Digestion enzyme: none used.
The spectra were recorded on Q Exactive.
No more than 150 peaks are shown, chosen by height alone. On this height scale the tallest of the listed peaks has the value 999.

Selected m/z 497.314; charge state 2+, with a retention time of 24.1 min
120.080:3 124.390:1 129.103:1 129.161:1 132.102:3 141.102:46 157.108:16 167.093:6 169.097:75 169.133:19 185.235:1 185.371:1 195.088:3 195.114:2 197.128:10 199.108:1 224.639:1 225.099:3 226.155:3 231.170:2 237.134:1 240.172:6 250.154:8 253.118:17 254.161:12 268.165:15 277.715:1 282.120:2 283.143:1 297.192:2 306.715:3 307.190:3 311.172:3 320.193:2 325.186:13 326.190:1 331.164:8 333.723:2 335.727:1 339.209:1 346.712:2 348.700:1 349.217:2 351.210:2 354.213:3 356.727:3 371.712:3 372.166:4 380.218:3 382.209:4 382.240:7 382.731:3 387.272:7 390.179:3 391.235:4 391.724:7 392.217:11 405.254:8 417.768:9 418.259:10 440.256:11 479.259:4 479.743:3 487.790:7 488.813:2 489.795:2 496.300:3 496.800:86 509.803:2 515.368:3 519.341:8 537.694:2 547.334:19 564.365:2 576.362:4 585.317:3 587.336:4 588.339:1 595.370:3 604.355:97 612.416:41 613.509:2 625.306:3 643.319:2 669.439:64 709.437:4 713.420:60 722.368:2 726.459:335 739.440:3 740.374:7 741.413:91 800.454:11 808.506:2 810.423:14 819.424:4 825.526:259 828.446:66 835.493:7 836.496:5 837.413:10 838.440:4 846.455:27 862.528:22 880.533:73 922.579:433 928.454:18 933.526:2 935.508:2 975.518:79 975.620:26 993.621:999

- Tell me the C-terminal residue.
  L/I = leucine or isoleucine.

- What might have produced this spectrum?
  APVGGPKRVL 0.99

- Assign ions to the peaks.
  [(132.10, "y1+"), (231.17, "y2+"), (387.27, "y3+"), (515.37, "y4+"), (612.42, "y5+"), (306.72, "y5++"), (669.44, "y6+"), (726.46, "y7+"), (825.53, "y8+"), (922.58, "y9+"), (169.10, "b2+"), (268.17, "b3+"), (325.19, "b4+"), (382.21, "b5+"), (479.26, "b6+"), (862.53, "b9+"), (709.44, "y7-NH3+"), (808.51, "y8-NH3+"), (250.15, "b3-H2O+"), (141.10, "a2+"), (240.17, "a3+"), (297.19, "a4+"), (354.21, "a5+"), (993.62, "prec+"), (169.13, "internal-PV-CO"), (197.13, "internal-PV"), (226.16, "internal-PK"), (311.17, "internal-PVGG"), (326.19, "b4+ M+1")]